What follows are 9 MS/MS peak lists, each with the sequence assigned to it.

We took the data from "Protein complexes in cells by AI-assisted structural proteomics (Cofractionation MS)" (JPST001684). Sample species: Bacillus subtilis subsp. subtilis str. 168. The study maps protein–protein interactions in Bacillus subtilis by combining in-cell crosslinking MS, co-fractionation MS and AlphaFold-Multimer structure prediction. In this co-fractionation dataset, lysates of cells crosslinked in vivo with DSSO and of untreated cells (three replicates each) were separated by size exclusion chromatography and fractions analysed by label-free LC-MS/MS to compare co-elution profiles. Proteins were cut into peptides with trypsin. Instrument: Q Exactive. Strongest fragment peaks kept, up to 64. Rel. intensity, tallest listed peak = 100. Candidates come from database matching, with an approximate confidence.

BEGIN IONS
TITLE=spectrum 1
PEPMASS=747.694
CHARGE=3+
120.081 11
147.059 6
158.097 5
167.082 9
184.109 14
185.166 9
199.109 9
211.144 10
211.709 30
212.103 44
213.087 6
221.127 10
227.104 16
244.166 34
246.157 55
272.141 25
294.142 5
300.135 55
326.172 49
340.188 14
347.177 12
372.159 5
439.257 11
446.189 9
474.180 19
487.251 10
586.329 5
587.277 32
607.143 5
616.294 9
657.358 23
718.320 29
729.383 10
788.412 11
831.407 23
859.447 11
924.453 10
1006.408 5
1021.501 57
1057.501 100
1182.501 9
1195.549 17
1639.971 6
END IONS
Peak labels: 120.08: Imm-F, 184.11: internal-NP-CO, 199.11: internal-PE-CO, 211.14: internal-PI, 212.10: internal-NP, 213.09: b2, 227.10: internal-PE, 246.16: y2, 294.14: y5++, 326.17: b3, 340.19: internal-PEI, 439.26: b4, 586.33: b5, 587.28: y5, 657.36: b6, 718.32: y6, 788.41: b7, 831.41: y7, 859.45: b8, 1057.50: y9
Call: DPIIFAMANPNPEIMPEDAR
Match confidence: 0.99
Formula: C98H153N25O31S2
Share of listed intensity explained: 57%
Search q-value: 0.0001
Species: Bacillus subtilis

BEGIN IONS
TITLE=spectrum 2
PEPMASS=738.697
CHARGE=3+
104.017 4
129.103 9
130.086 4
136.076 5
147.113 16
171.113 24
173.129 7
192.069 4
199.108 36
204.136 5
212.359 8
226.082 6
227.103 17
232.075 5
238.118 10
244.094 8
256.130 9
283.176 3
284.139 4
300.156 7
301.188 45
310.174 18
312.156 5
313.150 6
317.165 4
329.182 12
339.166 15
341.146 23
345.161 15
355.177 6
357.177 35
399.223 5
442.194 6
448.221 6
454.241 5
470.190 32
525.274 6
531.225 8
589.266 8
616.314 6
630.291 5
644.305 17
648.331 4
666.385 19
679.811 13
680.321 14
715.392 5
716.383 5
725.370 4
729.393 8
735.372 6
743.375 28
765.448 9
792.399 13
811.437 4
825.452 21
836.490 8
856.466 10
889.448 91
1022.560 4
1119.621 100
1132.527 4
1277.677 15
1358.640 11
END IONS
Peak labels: 129.10: y1-H2O, 130.09: y1-NH3, 147.11: y1, 204.14: y2, 232.08: b2, 283.18: y3-H2O, 300.16: internal-IGE, 301.19: y3, 317.17: a3, 341.15: internal-PEN, 345.16: b3, 357.18: internal-GIGE, 399.22: internal-GEIV, 448.22: y4, 470.19: internal-PENE, 531.23: b5, 589.27: internal-PGSSIM[+15.9949], 616.31: a6, 644.31: b6, 648.33: y6, 679.81: y13++, 725.37: b7-H2O, 735.37: y7, 743.38: b7, 792.40: y8, 825.45: y9-CH4SO, 856.47: b8, 889.45: y9, 1132.53: y11, 1358.64: y13
Call: C[+71.0371]GIGEIVIPENEPGSSIM[+15.9949]PGK
Match confidence: 0.90
Species: Bacillus subtilis

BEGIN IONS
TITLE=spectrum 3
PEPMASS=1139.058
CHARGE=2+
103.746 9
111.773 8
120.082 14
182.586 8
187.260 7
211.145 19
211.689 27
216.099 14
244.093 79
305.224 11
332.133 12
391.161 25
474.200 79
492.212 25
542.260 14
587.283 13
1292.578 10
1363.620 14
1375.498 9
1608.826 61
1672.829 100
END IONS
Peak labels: 120.08: Imm-F, 211.15: internal-LP, 216.10: a2, 244.09: b2, 391.16: b3, 474.20: b4-H2O, 492.21: b4, 587.28: b5-H2O, 1292.58: y11, 1363.62: y12, 1608.83: y15-CH4SO, 1672.83: y15
Call: NEFTLPLVAYNVSGEYSM(ox)VK
Match confidence: 0.90
Formula: C103H157N23O33S
Share of listed intensity explained: 81%
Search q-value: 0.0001
Species: Bacillus subtilis

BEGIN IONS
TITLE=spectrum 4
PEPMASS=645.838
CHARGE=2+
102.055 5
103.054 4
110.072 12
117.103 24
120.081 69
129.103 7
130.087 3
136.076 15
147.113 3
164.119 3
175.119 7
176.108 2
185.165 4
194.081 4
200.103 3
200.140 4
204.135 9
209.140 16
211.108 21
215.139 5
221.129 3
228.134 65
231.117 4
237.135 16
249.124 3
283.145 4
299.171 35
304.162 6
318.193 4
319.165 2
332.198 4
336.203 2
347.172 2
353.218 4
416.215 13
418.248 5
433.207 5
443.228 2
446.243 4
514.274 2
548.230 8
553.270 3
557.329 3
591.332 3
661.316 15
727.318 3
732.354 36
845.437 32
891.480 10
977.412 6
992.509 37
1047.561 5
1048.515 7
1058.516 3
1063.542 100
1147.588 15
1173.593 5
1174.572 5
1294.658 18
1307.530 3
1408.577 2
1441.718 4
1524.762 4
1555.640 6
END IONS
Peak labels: 102.06: Imm-E, 120.08: Imm-F, 175.12: y1, 200.10: internal-QA, 200.14: a2, 211.11: b2-NH3, 228.13: b2, 299.17: b3, 304.16: y2, 332.20: internal-AFL, 347.17: internal-QAF, 418.25: a4, 433.21: y3, 446.24: b4, 548.23: y4, 661.32: y5, 732.35: y6, 845.44: y7, 992.51: y8, 1063.54: y9, 1173.59: y10-H2O, 1174.57: y10-NH3
Call: VQAFLALDEER
Match confidence: 0.99
Formula: C57H91N15O19
Share of listed intensity explained: 64%
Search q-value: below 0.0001
Species: Bacillus subtilis

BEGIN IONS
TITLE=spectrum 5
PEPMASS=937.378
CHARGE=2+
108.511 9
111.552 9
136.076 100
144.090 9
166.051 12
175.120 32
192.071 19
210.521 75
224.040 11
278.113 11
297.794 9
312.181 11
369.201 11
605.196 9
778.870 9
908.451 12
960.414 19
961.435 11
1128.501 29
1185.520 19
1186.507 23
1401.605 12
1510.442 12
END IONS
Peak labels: 136.08: Imm-Y, 175.12: y1, 278.11: b3, 312.18: y2, 369.20: y3
Call: GGYYSEGPAAEM(ox)EM(ox)GHR
Match confidence: 0.90
Formula: C77H112N22O29S2
Share of listed intensity explained: 35%
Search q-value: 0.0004
Species: Bacillus subtilis

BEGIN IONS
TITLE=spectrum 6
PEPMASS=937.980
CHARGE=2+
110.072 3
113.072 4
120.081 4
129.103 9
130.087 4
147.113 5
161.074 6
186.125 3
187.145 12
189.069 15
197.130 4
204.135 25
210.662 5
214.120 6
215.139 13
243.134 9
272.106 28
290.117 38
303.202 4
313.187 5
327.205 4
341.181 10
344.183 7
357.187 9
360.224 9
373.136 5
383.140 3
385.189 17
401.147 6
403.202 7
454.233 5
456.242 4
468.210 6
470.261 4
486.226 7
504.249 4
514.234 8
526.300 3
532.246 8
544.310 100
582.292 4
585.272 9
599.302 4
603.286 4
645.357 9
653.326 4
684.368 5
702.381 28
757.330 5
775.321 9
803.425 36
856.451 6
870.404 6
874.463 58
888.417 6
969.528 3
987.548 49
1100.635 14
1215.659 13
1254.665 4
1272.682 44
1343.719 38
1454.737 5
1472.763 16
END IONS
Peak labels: 129.10: y1-H2O, 130.09: y1-NH3, 147.11: y1, 161.07: a2, 186.13: y2-H2O, 187.15: internal-TL-CO, 189.07: b2, 197.13: internal-TL-H2O, 204.14: y2, 214.12: internal-GVG, 215.14: internal-TL, 243.13: internal-LE, 272.11: b3-H2O, 290.12: b3, 303.20: y3, 341.18: internal-PSGV, 344.18: internal-TLE, 360.22: y4, 373.14: internal-EAGD, 385.19: b4-H2O, 403.20: b4, 504.25: a5, 514.23: b5-H2O, 526.30: y6-H2O, 532.25: b5, 544.31: y6, 585.27: b6-H2O, 603.29: b6, 645.36: y7, 684.37: y8-H2O, 702.38: y8, 803.43: y9, 856.45: y10-H2O, 870.40: b9-H2O, 874.46: y10, 888.42: b9, 969.53: y11-H2O, 987.55: y11, 1100.64: y12, 1215.66: y13, 1254.67: y14-H2O, 1272.68: y14, 1343.72: y15, 1454.74: y16-H2O, 1472.76: y16
Call: GMTLEAGDIIATGTPSGVGK
Match confidence: 0.99
Formula: C79H135N21O29S
Share of listed intensity explained: 88%
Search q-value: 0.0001
Species: Bacillus subtilis

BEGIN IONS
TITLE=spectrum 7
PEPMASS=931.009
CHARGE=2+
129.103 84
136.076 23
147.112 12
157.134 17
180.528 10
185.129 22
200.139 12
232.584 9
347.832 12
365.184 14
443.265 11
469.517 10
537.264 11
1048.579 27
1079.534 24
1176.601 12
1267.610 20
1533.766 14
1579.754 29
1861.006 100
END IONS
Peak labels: 129.10: y1-H2O, 147.11: y1, 200.14: b2, 365.18: y3, 443.27: b4, 1048.58: y9, 1533.77: y13, 1861.01: precursor
Call: AKKDELQTIVQELSMK
Match confidence: 0.90
Formula: C80H141N21O27S
Share of listed intensity explained: 58%
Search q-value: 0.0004
Species: Bacillus subtilis

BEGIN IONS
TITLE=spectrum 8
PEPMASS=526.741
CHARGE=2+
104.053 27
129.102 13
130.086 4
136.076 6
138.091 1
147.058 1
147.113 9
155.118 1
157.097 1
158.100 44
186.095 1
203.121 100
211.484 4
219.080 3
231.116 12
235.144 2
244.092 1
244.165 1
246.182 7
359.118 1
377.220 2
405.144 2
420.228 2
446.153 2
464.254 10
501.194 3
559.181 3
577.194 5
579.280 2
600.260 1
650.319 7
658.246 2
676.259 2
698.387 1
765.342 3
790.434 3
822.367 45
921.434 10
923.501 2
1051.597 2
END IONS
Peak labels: 104.05: Imm-M, 129.10: y1-H2O, 130.09: y1-NH3, 147.11: y1, 157.10: internal-VG, 203.12: a2, 219.08: internal-SM, 231.12: b2, 244.09: internal-GDA, 246.18: y2, 359.12: internal-GDAD, 377.22: y3, 405.14: internal-ADSM, 464.25: y4, 579.28: y5, 650.32: y6, 658.25: b7-H2O, 676.26: b7, 765.34: y7, 822.37: y8, 921.43: y9
Call: MVGDADSMVK
Match confidence: 0.99
Formula: C42H73N11O16S2
Share of listed intensity explained: 75%
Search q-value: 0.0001
Species: Bacillus subtilis

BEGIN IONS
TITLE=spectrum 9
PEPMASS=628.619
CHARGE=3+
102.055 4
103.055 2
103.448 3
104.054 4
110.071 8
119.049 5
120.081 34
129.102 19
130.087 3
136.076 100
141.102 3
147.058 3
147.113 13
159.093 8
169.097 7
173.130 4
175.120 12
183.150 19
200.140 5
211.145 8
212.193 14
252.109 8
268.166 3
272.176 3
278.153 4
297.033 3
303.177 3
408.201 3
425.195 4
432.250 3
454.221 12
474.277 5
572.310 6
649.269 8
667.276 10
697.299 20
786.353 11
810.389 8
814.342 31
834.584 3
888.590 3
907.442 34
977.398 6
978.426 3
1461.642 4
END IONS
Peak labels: 104.05: Imm-M, 110.07: Imm-H, 120.08: Imm-F, 129.10: y1-H2O, 130.09: y1-NH3, 136.08: Imm-Y, 147.11: y1, 183.15: internal-PL-CO, 211.15: internal-PL, 252.11: b2, 268.17: internal-PLG, 278.15: y2, 408.20: b4, 454.22: y8++, 649.27: b7-H2O, 667.28: b7, 697.30: y6, 786.35: a8, 810.39: y7, 814.34: b8, 907.44: y8, 977.40: b9
Call: NHGVDSGFYPLGSC[+71.0371]TMK
Match confidence: 0.90
Species: Bacillus subtilis